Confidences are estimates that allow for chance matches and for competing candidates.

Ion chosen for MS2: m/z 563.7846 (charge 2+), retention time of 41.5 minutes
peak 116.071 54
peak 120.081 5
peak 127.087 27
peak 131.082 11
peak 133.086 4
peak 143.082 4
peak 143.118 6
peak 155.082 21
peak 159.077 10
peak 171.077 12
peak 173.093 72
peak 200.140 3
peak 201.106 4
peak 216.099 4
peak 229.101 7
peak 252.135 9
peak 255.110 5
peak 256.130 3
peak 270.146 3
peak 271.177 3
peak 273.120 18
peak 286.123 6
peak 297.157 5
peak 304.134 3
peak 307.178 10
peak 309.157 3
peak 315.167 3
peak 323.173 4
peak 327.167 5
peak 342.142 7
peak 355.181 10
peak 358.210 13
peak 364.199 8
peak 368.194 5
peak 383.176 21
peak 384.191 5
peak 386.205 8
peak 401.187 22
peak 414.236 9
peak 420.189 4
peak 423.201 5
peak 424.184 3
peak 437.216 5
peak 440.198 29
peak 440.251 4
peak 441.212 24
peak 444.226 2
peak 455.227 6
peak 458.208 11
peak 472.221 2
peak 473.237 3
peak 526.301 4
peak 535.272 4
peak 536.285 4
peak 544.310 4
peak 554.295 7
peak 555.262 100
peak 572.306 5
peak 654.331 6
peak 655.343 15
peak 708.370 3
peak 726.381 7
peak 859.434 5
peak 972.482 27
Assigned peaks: 116.071 is y(1), 173.093 is y(2), 304.134 is y(3), 401.187 is y(4), 458.208 is y(5), 555.262 is y(6), 654.331 is y(7), 159.077 is b(2), 216.099 is b(3), 273.120 is b(4), 386.205 is b(5), 473.237 is b(6), 572.306 is b(7), 726.381 is b(9), 155.082 is y(2)-H2O, 286.123 is y(3)-H2O, 383.176 is y(4)-H2O, 255.110 is b(4)-H2O, 368.194 is b(5)-H2O, 455.227 is b(6)-H2O, 554.295 is b(7)-H2O, 708.370 is b(9)-H2O, 131.082 is a(2), 358.210 is a(5), 544.310 is a(7), 201.106 is PM-CO internal, 229.101 is PM internal, 252.135 is PGP internal, 315.167 is GGIS internal, 440.198 is PGPMG internal
ID: SAGGISVPGPMGP
P(correct): 99%
Modified residues: none
Calculated monoisotopic mass: 1125.5488 Da
Share of listed intensity explained: 66%
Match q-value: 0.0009

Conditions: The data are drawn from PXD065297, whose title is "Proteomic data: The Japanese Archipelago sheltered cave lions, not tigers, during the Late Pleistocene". The sample: organism: Panthera leo; material: bone; setting: modern museum specimen; extract: ammonium bicarbonate extraction, trypsin digestion. Digest: trypsin. Measured on Orbitrap Exploris 480 (HCD).